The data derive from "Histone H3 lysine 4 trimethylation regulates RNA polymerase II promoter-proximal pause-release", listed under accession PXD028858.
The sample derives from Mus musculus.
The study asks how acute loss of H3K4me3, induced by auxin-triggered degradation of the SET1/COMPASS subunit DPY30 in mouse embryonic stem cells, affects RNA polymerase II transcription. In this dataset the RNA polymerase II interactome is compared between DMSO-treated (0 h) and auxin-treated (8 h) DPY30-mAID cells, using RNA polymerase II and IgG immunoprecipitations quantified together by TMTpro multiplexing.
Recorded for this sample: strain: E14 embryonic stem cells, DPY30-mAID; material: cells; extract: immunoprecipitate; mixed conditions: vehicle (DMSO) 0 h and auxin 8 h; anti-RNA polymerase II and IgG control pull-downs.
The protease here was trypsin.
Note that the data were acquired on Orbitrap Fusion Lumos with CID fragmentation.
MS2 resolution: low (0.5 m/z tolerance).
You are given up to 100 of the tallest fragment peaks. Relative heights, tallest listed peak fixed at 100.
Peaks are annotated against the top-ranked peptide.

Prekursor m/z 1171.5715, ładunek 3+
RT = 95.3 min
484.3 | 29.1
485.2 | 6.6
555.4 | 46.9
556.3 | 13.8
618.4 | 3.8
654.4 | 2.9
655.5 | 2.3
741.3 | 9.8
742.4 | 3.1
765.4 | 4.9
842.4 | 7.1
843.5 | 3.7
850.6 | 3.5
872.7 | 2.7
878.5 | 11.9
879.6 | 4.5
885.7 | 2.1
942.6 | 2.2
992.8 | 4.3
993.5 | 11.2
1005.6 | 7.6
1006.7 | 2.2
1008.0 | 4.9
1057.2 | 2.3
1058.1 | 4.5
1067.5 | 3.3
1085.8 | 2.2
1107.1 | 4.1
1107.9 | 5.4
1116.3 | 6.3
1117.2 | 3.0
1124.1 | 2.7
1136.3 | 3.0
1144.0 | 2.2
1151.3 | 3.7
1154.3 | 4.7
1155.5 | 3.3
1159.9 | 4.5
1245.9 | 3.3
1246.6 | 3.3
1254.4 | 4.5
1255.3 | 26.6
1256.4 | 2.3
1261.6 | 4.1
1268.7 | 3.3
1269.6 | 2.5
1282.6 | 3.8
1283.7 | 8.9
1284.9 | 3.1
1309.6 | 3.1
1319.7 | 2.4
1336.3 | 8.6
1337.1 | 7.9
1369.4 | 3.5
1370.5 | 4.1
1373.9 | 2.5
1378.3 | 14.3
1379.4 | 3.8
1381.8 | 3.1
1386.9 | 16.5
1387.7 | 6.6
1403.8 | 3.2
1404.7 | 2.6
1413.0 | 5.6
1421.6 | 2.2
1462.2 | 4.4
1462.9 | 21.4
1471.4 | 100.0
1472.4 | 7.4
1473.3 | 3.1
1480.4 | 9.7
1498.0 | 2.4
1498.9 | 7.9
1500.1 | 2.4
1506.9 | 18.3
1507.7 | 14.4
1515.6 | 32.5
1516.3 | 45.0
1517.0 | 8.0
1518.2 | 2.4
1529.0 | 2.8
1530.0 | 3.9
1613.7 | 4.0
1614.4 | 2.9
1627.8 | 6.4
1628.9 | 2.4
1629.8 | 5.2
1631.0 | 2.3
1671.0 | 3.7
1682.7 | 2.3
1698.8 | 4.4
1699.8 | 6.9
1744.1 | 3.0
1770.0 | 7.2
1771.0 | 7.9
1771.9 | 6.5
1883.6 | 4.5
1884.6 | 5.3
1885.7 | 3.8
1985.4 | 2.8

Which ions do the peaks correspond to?
y4	484.3
y4 M+1	485.2
y5	555.4
y5 M+1	556.3
b3	618.4
y6	654.4
y7	741.3
y7 M+1	742.4
b4	765.4
y8	842.4
y8 M+1	843.5
b5	878.5
b5 M+1	879.6
b14++	942.6
y9	1005.6
y9 M+1	1006.7
y18++	1008.0
b8	1268.7
b8 M+1	1269.6
y11	1282.6
b20++	1336.3
y12	1381.8
b21++	1386.9
b10	1498.9
b24++	1515.6
b11	1627.8
b11 M+1	1628.9
y14	1629.8
b12	1698.8
b13	1770.0
b13 M+1	1771.0

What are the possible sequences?
(tmtpro)-NQAFIEM(ox)NTEEAANTM(ox)VNYYTSVAPVLR (almost certain)

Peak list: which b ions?
b3, b4, b5, b8, b10, b11, b12, b13, b14, b20, b21 and b24.